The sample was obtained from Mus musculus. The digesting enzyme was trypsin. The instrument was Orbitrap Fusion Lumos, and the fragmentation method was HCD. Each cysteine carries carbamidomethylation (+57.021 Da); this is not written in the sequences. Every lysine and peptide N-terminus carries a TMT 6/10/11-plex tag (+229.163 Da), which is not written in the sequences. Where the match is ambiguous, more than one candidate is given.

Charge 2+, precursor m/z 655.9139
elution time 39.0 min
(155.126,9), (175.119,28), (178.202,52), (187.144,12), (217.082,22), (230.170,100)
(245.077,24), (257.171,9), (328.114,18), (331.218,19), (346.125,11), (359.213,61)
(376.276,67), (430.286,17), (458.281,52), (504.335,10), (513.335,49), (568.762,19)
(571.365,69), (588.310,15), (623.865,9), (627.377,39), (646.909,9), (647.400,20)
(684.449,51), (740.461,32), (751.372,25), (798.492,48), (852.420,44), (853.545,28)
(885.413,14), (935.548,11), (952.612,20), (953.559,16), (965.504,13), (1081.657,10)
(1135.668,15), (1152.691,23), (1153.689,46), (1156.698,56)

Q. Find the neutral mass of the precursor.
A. The m/z less the proton mass (1.00728), all multiplied by 2, is 1309.813 Da.

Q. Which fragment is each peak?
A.
- 376.276: y1 +K
- 513.335: y2 +H
- 627.377: y3 +N
- 740.461: y4 +L
- 853.545: y5 +L
- 952.612: y6 +V
- 359.213: b1 +E
- 458.281: b2 +V
- 571.365: b3 +L
- 684.449: b4 +L
- 798.492: b5 +N
- 935.548: b6 +H
- 331.218: a1
- 430.286: a2
- 646.909: parent-H2O^2
- 647.400: parent-NH3^2
- 230.170: whole tag

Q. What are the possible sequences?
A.
#1 EVLLNHK, 0.99

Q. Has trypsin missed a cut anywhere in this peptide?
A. Missed sites: 0.

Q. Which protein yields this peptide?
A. Cytochrome P450 2E1 (Cyp2e1, Q05421), residues 88 to 94.